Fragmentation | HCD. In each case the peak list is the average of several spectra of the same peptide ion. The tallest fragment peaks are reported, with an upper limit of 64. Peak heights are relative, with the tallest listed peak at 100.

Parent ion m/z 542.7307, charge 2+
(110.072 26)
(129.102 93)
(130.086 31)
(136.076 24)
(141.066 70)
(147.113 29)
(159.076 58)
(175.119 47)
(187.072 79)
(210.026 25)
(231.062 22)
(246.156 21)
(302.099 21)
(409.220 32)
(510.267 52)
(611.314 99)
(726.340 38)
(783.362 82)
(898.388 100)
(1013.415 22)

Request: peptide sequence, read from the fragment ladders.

The precursor appears at m/z 542.7307 with charge 2+; its neutral mass is 1083.447 Da.

y series read C-terminus first; origin at water plus a proton (19.018):
y1 175.119: +156.101 = R
y2 246.156: +71.037 = A
y3 409.220: +163.064 = Y
y4 510.267: +101.047 = T
y5 611.314: +101.047 = T
y6 726.340: +115.026 = D
y7 783.362: +57.022 = G
y8 898.388: +115.026 = D
y9 1013.415: +115.027 = D
From: last y ion; to: whole peptide (MH+); difference: 71.04 = A

The b-ion series, read from the N-terminus, with a start of 1.007 (one proton):
b? 187.072: +186.065 = perhaps W, or A + D, or E + G (order unknown)
b? 302.099: +115.027 = D

ADDGDTTYAR is the matched peptide, and its calculated mass is 1083.447 Da.

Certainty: 99%
Assigned peaks: 136.076 -> Imm-Y; 159.076 -> a(2); 175.119 -> y(1); 187.072 -> b(2); 231.062 -> internal DD; 246.156 -> y(2); 302.099 -> b(3); 409.220 -> y(3); 510.267 -> y(4); 611.314 -> y(5); 726.340 -> y(6); 783.362 -> y(7); 898.388 -> y(8); 1013.415 -> y(9)